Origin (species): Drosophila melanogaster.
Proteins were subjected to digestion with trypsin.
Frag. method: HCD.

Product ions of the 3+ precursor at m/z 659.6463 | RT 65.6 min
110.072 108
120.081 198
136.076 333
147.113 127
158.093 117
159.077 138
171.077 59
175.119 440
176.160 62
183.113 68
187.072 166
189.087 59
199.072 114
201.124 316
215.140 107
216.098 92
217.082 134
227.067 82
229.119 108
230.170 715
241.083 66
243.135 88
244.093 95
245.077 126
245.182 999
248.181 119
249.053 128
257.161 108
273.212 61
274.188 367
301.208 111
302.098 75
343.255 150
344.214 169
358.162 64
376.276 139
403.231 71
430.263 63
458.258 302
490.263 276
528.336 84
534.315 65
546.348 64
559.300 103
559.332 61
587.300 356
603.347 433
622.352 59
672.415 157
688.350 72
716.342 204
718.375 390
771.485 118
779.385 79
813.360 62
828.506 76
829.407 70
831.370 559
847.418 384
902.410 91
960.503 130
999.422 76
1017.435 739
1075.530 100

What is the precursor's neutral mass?
Take the m/z, subtract 1.00728, multiply what remains by 3, and you get 1975.917 Da.

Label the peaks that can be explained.
175.119 is y1 +R, 274.188 is y2 +V, 403.231 is y3 +E, 490.263 is y4 +S, 603.347 is y5 +L, 718.375 is y6 +D, 847.418 is y7 +E, 960.503 is y8 +L, 1075.530 is y9 +D, 344.214 is b1 +(tmt)-N, 458.258 is b2 +N, 587.300 is b3 +E, 716.342 is b4 +E, 831.370 is b5 +D, 902.410 is b6 +A, 1017.435 is b7 +D, 158.093 is y1-NH3, 257.161 is y2-NH3, 829.407 is y7-H2O, 813.360 is b5-H2O, 999.422 is b7-H2O, 430.263 is a2, 559.300 is a3, 688.350 is a4, 159.077 is internal DA-CO, 183.113 is internal LS-H2O, 187.072 is internal DA, 189.087 is internal SE-CO, 199.072 is internal SE-H2O, 201.124 is internal LS, 215.140 is internal LE-CO, 216.098 is internal NE-CO, 217.082 is internal SE, 227.067 is internal ED-H2O, 229.119 is internal DL, 243.135 is internal LE, 244.093 is internal NE, 245.077 is internal ED, 302.098 is internal DAD, 358.162 is internal DLE, 230.170 is cleaved tag

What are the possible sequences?
(tmt)-NNEEDADLEDLSEVR (0.99)

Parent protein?
Protein odr-4 homolog (CG10616, Q9VTX8), residues 46 to 60; it is shared, with other genes numbering 1.

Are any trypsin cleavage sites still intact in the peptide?
It has none.